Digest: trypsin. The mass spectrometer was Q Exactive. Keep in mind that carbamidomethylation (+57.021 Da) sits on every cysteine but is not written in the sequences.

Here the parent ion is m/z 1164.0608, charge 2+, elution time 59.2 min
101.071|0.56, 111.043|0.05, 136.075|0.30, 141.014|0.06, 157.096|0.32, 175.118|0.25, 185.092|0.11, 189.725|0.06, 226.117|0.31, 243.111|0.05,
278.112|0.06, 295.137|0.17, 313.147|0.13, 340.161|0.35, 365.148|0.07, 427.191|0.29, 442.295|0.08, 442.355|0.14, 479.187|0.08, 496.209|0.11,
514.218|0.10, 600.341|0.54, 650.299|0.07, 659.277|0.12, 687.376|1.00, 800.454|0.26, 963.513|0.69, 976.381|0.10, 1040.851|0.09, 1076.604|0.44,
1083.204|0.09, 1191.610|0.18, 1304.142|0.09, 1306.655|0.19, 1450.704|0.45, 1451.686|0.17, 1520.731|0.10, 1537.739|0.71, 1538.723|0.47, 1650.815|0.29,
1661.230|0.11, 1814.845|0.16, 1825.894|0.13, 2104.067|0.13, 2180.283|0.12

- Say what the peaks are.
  {"175.118": "y1", "600.341": "y5", "687.376": "y6", "800.454": "y7", "963.513": "y8", "1076.604": "y9", "1191.610": "y10", "1306.655": "y11", "1450.704": "y13", "1537.739": "y14", "1650.815": "y15", "185.092": "b2", "313.147": "b3", "427.191": "b4", "514.218": "b5", "1520.731": "y14-NH3", "295.137": "b3-H2O", "496.209": "b5-H2O", "659.277": "b6-H2O", "157.096": "a2", "226.117": "PQ internal", "340.161": "PQN internal", "101.071": "immonium Q", "136.075": "immonium Y"}

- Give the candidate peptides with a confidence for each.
  1. SPQNSYLSGSDDIYISPSQIR | 0.99

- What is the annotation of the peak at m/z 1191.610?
  The ion at m/z 1191.610 is y10, corresponding to the last 10 residues (DIYISPSQIR), charge 1+.

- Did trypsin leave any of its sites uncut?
  None present.

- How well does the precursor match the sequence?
  The error is -0.3 ppm, given a calculated m/z of 1164.0611.